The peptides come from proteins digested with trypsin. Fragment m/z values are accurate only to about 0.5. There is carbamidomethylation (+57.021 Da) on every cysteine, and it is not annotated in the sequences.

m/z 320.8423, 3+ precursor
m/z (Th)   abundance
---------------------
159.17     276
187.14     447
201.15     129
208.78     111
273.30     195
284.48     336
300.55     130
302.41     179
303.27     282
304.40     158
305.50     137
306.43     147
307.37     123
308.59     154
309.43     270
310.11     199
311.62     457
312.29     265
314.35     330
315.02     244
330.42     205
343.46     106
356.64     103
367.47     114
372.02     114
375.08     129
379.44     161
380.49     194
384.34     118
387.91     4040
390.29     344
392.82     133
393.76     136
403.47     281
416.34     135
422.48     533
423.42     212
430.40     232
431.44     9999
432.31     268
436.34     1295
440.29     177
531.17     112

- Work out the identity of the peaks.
  303.27 y_2 +QR | 387.91 y_6 2+ | 431.44 y_7 2+ +S | 187.14 b_2 +VS | 430.40 b_4 +DK | 159.17 a_2

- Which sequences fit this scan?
  VSDKDLQR (confidence 0.99)